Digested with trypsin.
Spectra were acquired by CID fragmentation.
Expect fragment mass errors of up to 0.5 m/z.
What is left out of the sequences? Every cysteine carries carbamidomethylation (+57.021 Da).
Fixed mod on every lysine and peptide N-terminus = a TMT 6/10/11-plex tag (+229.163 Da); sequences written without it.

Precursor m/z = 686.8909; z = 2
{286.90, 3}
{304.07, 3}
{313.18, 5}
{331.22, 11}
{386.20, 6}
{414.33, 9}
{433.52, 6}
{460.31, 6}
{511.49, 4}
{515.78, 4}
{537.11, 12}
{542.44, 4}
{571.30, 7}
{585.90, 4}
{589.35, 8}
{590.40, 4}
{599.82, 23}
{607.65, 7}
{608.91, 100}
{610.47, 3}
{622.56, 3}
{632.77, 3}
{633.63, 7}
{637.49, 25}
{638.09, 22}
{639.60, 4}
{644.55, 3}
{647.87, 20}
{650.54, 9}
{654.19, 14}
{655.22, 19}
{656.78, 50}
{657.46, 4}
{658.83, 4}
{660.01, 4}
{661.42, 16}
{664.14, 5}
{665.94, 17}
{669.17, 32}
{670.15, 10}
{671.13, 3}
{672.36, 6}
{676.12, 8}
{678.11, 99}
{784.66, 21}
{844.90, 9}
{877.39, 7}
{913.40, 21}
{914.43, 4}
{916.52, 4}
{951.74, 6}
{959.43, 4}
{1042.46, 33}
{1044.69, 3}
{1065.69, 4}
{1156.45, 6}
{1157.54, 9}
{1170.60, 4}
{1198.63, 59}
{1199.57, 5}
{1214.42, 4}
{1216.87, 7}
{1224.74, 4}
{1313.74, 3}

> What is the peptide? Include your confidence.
{"ALQLEEERR": 0.99}

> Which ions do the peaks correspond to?
313.18  y2-H2O
331.22  y2
386.20  a2
414.33  b2
460.31  y3
537.11  y8²⁺
542.44  b3
571.30  y4-H2O
589.35  y4
590.40  y4 13C
599.82  b8²⁺
637.49  b4-H2O
655.22  b4
678.11  parent-H2O²⁺
784.66  b5
913.40  b6
914.43  b6 13C
959.43  y7
1042.46  b7
1198.63  b8
1199.57  b8 13C

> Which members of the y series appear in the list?
y2, y3, y4, y7 and y8.